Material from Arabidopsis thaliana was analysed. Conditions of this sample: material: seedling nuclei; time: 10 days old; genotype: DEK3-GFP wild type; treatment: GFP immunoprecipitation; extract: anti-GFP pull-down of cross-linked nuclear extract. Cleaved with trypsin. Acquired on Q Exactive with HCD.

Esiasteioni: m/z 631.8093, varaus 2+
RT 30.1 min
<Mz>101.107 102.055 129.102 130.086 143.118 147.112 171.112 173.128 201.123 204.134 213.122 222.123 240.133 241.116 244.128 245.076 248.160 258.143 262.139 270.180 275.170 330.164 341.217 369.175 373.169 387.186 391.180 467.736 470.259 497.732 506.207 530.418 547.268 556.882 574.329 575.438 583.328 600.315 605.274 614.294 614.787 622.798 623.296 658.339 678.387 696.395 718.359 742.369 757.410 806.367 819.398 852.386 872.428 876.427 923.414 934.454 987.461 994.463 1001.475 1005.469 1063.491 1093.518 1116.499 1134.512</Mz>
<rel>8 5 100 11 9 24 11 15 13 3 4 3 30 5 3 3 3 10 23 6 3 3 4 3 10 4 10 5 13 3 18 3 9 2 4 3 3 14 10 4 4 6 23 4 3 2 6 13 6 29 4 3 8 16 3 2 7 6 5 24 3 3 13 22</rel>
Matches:
1. KEEGTLVDEDK [99%]
Elemental formula: C52H87N13O23 | Theoretical neutral mass: 1261.6038 Da | Explained intensity: 66% | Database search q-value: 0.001 | Residues whose order the peaks leave open: none
Identified fragments: 101.107 [a1], 102.055 [immonium E], 129.102 [y1-H2O], 130.086 [y1-NH3], 147.112 [y1], 240.133 [b2-H2O], 241.116 [b2-NH3], 244.128 [y2-H2O], 245.076 [internal DE], 258.143 [b2], 262.139 [y2], 369.175 [b3-H2O], 373.169 [y3-H2O], 387.186 [b3], 391.180 [y3], 506.207 [y4], 605.274 [y5], 622.798 [p-H2O^2], 623.296 [p-NH3^2], 658.339 [b6], 718.359 [y6], 757.410 [b7], 819.398 [y7], 872.428 [b8], 876.427 [y8], 987.461 [y9-H2O], 1001.475 [b9], 1005.469 [y9], 1116.499 [b10], 1134.512 [y10]